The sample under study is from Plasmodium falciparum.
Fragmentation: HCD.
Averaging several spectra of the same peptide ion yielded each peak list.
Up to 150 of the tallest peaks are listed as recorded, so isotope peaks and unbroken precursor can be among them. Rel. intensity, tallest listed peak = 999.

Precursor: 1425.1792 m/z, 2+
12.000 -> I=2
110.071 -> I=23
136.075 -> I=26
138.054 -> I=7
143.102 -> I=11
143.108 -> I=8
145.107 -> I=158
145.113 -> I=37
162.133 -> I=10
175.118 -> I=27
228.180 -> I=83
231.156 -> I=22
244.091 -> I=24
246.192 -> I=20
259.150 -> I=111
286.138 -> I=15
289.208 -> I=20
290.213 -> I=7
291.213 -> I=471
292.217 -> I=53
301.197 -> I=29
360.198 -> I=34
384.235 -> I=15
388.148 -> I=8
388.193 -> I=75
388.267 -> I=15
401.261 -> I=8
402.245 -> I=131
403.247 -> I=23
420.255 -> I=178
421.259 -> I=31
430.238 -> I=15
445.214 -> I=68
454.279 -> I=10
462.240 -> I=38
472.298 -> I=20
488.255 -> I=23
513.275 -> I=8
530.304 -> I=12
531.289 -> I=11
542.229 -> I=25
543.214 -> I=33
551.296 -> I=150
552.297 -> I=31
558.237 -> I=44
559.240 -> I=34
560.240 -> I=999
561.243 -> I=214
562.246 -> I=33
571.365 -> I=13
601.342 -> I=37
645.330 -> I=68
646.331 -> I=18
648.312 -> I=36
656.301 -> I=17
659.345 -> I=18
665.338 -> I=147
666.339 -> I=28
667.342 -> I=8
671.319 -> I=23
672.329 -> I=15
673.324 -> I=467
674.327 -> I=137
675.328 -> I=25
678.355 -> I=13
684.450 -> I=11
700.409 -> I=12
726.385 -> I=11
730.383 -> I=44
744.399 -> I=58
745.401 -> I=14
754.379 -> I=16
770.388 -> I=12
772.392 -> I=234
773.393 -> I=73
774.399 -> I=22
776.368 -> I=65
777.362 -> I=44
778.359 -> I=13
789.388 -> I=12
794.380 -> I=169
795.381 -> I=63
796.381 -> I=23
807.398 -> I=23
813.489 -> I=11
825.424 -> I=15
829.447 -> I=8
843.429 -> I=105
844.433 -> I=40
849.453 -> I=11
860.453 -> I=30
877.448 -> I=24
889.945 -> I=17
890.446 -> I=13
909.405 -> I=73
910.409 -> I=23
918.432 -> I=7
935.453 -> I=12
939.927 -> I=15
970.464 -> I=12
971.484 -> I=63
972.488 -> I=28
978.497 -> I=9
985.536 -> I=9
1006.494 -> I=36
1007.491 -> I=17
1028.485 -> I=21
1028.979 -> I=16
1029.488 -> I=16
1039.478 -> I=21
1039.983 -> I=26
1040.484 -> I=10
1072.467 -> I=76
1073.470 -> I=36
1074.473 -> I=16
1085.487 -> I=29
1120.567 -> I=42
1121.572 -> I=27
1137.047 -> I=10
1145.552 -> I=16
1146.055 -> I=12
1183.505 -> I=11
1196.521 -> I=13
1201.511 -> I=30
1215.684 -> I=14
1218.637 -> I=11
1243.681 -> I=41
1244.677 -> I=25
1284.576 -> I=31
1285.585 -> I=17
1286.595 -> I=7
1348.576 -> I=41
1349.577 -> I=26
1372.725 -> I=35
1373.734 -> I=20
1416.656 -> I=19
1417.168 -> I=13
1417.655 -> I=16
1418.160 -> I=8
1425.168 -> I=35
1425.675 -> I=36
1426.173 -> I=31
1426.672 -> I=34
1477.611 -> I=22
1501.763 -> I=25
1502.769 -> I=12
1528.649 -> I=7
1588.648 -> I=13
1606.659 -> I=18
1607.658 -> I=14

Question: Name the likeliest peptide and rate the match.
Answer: (+144.10)-NEGDLVAQK(+144.10)EEFEYDENMEK(+144.10)
Match probability: 99%
Other candidates: -

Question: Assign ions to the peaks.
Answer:
- 136.08: imm Y
- 145.11: intact tag
- 231.16: a1
- 244.09: EN internal
- 259.15: b1
- 286.14: GDL internal
- 291.21: y1
- 292.22: y1 iso1
- 360.20: a2
- 388.19: b2
- 401.26: QK(+144.10) internal
- 402.25: y2-H2O
- 403.25: y2-H2O iso1
- 420.26: y2
- 421.26: y2 iso1
- 445.21: b3
- 472.30: AQK(+144.10) internal
- 513.28: K(+144.10)EE-H2O internal
- 530.30: QK(+144.10)E internal
- 531.29: K(+144.10)EE internal
- 542.23: b4-H2O
- 543.21: b4-NH3
- 551.30: y3
- 552.30: y3 iso1
- 560.24: b4
- 561.24: b4 iso1
- 562.25: b4 iso2
- 571.37: VAQK(+144.10) internal
- 601.34: AQK(+144.10)E internal
- 645.33: a5
- 646.33: a5 iso1
- 648.31: y4-NH3
- 656.30: b5-NH3
- 659.35: QK(+144.10)EE internal
- 665.34: y4
- 666.34: y4 iso1
- 667.34: y4 iso2
- 673.32: b5
- 674.33: b5 iso1
- 675.33: b5 iso2
- 678.36: b10-NH3^2
- 744.40: a6
- 745.40: a6 iso1
- 754.38: b6-H2O
- 772.39: b6
- 773.39: b6 iso1
- 774.40: b6 iso2
- 776.37: y5-H2O
- 777.36: y5-H2O iso1
- 778.36: y5-H2O iso2
- 794.38: y5
- 795.38: y5 iso1
- 796.38: y5 iso2
- 825.42: b7-H2O
- 843.43: b7
- 844.43: b7 iso1
- 909.41: y6
- 910.41: y6 iso1
- 939.93: y12^2
- 971.48: b8
- 972.49: b8 iso1
- 1028.49: b15^2
- 1028.98: b15^2 iso1
- 1029.49: b15^2 iso2
- 1039.48: y14^2
- 1039.98: y14^2 iso1
- 1040.48: y14^2 iso2
- 1072.47: y7
- 1073.47: y7 iso1
- 1074.47: y7 iso2
- 1137.05: y16-NH3^2
- 1145.55: y16^2
- 1146.06: y16^2 iso1
- 1183.51: y8-H2O
- 1201.51: y8
- 1215.68: a9
- 1243.68: b9
- 1244.68: b9 iso1
- 1348.58: y9
- 1349.58: y9 iso1
- 1372.73: b10
- 1373.73: b10 iso1
- 1416.66: precursor-NH3^2
- 1417.17: precursor-NH3^2 iso1
- 1417.66: precursor-NH3^2 iso2
- 1418.16: precursor-NH3^2 iso3
- 1425.17: precursor^2
- 1425.68: precursor^2 iso1
- 1426.17: precursor^2 iso2
- 1426.67: precursor^2 iso3
- 1477.61: y10
- 1501.76: b11
- 1502.77: b11 iso1
- 1588.65: y11-H2O
- 1606.66: y11
- 1607.66: y11 iso1

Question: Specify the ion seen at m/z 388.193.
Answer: The annotation at m/z 388.193 is b2, which stands for the first 2 residues (NE), charge 1+.

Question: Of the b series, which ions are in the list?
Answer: b1, b2, b3, b4, b5, b6, b7, b8, b9, b10, b11 and b15.

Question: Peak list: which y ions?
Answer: y1, y2, y3, y4, y5, y6, y7, y8, y9, y10, y11, y12, y14 and y16.